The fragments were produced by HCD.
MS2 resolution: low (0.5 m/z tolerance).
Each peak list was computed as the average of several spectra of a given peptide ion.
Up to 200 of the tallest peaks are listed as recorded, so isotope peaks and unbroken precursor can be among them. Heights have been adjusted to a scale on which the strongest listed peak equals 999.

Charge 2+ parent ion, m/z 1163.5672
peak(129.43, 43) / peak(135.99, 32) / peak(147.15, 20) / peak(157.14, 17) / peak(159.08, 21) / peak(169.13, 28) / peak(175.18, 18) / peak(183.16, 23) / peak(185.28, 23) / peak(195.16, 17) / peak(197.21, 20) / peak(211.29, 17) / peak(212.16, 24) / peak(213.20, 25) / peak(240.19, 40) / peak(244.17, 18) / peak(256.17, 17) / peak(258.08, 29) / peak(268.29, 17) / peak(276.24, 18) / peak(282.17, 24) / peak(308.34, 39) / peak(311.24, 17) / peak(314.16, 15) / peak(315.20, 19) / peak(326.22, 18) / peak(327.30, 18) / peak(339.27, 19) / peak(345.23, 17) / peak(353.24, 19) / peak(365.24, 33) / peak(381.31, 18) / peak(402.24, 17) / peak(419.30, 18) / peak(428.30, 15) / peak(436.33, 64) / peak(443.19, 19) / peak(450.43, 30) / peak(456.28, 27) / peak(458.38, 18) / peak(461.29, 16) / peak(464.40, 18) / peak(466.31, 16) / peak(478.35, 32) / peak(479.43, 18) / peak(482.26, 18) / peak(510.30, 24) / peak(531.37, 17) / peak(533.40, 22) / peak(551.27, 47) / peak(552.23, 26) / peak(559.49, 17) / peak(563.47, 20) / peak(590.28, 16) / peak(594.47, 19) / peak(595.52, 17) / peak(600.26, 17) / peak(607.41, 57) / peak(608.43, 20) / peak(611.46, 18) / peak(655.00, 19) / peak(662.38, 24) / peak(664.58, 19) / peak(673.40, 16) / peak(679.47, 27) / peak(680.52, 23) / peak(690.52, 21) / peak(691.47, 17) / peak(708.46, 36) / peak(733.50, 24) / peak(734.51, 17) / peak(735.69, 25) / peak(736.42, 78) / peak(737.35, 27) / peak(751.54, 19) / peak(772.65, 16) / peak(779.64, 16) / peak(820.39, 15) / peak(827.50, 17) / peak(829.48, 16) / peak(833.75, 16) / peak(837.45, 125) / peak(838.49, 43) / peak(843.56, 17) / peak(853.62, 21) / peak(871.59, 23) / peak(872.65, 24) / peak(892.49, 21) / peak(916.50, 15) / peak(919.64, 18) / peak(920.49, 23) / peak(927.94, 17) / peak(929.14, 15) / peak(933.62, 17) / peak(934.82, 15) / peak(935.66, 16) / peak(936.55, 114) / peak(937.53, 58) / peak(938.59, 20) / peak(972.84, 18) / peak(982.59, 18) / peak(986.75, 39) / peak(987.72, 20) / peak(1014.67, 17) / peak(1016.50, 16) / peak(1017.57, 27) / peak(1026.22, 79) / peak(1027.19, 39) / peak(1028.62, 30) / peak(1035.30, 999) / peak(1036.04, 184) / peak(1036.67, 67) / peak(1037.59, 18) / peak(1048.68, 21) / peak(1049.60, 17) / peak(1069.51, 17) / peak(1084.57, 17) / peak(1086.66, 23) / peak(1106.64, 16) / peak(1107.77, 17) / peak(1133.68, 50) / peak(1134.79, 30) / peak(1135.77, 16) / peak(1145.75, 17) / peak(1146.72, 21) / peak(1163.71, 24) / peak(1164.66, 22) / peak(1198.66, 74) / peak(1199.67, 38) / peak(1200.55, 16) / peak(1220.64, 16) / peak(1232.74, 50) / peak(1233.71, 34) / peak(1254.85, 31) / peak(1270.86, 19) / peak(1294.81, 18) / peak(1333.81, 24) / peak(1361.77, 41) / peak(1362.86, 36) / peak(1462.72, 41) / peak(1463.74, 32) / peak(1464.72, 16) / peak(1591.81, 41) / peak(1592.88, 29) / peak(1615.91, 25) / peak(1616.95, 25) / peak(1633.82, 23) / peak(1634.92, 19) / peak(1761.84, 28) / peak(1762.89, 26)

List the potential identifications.
ASVPPLGLETYYVVTGQDC[+57.0215]EK (0.99)

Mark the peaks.
y1 +K = 147.15 | y3 +C[+57.0215]E = 436.33 | y4 +D = 551.27 | y5 +Q = 679.47 | y6 +G = 736.42 | y7 +T = 837.45 | y8 +V = 936.55 | y10 +YV = 1198.66 | y11 +Y = 1361.77 | y12 +T = 1462.72 | y13 +E = 1591.81 | y15 +GL = 1761.84 | y17^2 +PL = 986.75 | y18^2 +P = 1035.30 | b2 +AS = 159.08 | b8 = 735.69 | y4-18 = 533.40 | y5-17 = 662.38 | y9-18 = 1017.57 | b3-18 = 240.19 | y6 M+1 = 737.35 | y7 M+1 = 838.49 | y8 M+1 = 937.53 | y10 M+1 = 1199.67 | y12 M+1 = 1463.74 | y13 M+1 = 1592.88 | y15 M+1 = 1762.89

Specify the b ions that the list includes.
b2 and b8.